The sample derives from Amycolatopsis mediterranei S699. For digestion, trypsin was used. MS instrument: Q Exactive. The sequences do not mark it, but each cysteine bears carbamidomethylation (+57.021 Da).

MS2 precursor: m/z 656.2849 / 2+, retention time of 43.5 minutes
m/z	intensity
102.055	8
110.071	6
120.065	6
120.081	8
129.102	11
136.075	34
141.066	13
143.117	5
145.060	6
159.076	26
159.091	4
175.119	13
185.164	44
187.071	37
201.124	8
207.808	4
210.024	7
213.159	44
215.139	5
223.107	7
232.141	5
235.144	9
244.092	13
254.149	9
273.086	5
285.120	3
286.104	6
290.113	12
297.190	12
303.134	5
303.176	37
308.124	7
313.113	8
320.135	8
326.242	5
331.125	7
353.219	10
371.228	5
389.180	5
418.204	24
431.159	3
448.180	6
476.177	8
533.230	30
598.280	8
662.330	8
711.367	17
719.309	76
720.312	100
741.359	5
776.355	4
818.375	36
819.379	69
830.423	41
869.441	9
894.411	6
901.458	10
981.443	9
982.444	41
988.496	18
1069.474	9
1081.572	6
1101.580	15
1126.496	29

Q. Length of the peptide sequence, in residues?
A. Peptide length = 12 residues.

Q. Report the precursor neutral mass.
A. 1310.555 Da, obtained as 2 × (m/z − 1.00728).

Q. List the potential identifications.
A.
  GEGSYVWDDAGR [99%]

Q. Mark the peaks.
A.
175.119 → y1
232.141 → y2
303.176 → y3
418.204 → y4
533.230 → y5
719.309 → y6
818.375 → y7
981.443 → y8
187.071 → b2
244.092 → b3
331.125 → b4
313.113 → b4-18
476.177 → b5-18
159.076 → a2
290.113 → internal GSY-18
308.124 → internal GSY
102.055 → imm E
136.075 → imm Y
159.091 → imm W

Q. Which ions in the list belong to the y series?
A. y1, y2, y3, y4, y5, y6, y7 and y8.

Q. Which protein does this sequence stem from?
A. Adenosylmethionine-8-amino-7-oxononanoate transaminase (RAM_40360, A0A9R0UCZ0), residues 27 to 38.

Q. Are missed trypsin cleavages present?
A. No missed sites.

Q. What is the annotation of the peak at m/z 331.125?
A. It is b4 at m/z 331.125: the first 4 residues (GEGS), charge 1+.